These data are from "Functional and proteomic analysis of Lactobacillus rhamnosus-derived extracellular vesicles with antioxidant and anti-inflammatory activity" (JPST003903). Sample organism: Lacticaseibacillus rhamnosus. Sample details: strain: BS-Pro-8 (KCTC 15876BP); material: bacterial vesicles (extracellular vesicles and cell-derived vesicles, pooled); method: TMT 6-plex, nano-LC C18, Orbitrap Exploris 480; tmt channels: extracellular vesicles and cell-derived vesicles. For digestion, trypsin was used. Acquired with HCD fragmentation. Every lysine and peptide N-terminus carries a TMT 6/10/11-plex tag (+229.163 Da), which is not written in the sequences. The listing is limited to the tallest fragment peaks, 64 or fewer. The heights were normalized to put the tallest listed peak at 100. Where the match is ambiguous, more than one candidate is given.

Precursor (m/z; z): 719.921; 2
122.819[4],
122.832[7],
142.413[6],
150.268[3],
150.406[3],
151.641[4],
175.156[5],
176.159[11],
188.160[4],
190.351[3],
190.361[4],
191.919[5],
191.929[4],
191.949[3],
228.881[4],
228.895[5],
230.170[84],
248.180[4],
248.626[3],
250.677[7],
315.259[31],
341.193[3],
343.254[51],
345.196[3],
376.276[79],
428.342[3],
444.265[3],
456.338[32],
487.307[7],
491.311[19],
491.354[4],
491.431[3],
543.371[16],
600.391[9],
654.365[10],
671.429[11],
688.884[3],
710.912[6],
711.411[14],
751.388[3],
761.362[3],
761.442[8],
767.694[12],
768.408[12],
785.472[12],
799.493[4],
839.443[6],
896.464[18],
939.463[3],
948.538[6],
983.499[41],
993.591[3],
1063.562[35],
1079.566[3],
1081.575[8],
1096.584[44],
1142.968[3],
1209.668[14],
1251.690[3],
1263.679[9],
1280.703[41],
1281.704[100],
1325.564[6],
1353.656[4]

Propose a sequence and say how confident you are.
ILSGANYDK
Confidence in the match: high

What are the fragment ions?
[(230.170, "intact tag"), (315.259, "a1"), (343.254, "b1"), (376.276, "y1"), (428.342, "a2"), (456.338, "b2"), (543.371, "b3"), (600.391, "b4"), (654.365, "y3"), (671.429, "b5"), (710.912, "precursor-H2O^2"), (711.411, "precursor-NH3^2"), (751.388, "y4-NH3"), (768.408, "y4"), (785.472, "b6"), (839.443, "y5"), (896.464, "y6"), (948.538, "b7"), (983.499, "y7"), (1063.562, "b8"), (1079.566, "y8-NH3"), (1096.584, "y8")]